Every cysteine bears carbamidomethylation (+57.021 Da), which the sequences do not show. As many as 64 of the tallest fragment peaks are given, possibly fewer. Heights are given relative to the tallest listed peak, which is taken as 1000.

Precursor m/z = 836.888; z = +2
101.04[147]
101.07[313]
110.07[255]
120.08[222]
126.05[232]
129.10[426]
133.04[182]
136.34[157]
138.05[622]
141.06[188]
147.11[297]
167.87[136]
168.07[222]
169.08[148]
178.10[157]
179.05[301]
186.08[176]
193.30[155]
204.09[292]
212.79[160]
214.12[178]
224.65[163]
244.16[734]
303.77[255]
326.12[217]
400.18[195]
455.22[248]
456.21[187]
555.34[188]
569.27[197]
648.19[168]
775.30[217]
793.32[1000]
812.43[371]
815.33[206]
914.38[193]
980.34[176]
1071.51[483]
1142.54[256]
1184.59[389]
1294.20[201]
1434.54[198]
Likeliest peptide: ADVNMAGSDPCPTIPK, fairly confident, 90%
Theoretical neutral mass: 1671.7596 Da
Bond coverage: 7 of 15
Residues the ladder does not order: A1-N4, G7-D9, P10-C11, P12-I14
Explained peaks: 147.11 -> y_1; 244.16 -> y_2; 555.34 -> y_5; 812.43 -> y_7; 1071.51 -> y_10; 1142.54 -> y_11; 400.18 -> b_4; 129.10 -> y_1-18; 455.22 -> y_8-18^2+; 569.27 -> PCPTI internal; 133.04 -> immonium C(cam)

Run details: The sample was prepared from Actinia fragacea. The peptides result from digestion with trypsin. Mass spectrometer used: Q Exactive HF.